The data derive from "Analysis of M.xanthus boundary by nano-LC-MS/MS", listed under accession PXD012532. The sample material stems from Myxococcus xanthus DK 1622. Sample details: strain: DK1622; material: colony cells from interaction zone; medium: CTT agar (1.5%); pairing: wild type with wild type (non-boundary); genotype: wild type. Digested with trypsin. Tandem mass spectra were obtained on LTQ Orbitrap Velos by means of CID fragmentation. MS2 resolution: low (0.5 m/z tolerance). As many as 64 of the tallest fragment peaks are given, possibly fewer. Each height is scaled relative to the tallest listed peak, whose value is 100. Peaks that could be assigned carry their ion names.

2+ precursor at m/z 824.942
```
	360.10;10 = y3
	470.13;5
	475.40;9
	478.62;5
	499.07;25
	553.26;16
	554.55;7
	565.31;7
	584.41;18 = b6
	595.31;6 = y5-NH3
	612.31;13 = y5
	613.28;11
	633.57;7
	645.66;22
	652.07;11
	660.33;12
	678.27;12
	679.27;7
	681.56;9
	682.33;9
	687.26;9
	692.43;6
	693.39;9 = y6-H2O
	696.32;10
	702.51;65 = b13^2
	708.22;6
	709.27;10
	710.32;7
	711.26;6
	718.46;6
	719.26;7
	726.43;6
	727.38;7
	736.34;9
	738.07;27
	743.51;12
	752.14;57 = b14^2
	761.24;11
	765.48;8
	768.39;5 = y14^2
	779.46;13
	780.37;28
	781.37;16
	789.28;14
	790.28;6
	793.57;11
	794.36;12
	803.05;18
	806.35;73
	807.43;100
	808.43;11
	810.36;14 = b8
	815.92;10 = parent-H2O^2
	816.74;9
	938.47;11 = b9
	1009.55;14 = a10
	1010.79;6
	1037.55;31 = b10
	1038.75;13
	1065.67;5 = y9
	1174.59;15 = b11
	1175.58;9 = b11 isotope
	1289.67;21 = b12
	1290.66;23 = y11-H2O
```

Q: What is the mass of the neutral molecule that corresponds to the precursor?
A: Neutral mass: 1647.869 Da; formula: (m/z − 1.00728) × 2.

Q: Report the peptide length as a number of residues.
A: Length: 15 residues.

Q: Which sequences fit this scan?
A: IVGASRPEQVHDNVK [99%]

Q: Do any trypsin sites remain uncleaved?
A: It has none.

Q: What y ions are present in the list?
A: y3, y5, y9 and y14.